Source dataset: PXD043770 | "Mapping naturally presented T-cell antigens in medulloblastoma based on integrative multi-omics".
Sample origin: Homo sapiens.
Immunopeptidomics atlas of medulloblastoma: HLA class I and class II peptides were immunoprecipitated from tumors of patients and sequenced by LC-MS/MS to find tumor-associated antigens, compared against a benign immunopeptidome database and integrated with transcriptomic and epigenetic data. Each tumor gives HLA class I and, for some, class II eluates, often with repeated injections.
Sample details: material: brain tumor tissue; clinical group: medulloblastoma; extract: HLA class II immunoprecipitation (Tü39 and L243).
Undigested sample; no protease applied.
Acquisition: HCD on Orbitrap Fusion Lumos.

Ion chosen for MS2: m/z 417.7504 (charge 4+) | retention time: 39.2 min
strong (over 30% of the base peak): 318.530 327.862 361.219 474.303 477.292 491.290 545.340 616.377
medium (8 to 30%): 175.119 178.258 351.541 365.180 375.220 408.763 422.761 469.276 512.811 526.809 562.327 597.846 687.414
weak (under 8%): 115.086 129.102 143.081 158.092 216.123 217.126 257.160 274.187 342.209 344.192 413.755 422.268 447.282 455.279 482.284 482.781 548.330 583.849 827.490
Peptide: LRVRFATHAAALSVR (confidence 99%)
Modifications: none
Elemental formula: C74H126N26O18
Monoisotopic mass: 1666.9743 Da
Precursor error: -1.1 ppm
Share of listed intensity explained: 70%
Taxon: Homo sapiens
Order not fixed by the main ion series: L1-T7
Peak labels: 175.119 y1 +R; 274.187 y2 +V; 361.219 y3 +S; 474.303 y4 +L; 545.340 y5 +A; 616.377 y6 +A; 687.414 y7 +A; 422.761 b7(2+); 491.290 b8(2+) +H; 327.862 b8(3+); 526.809 b9(2+) +A; 351.541 b9(3+); 562.327 b10(2+) +A; 375.220 b10(3+); 597.846 b11(2+) +A; 158.092 y1-NH3; 257.160 y2-NH3; 344.192 y3-NH3; 827.490 b7-NH3; 413.755 b7-H2O(2+); 482.284 b8-H2O(2+); 482.781 b8-NH3(2+); 115.086 int. AA-CO; 143.081 int. AA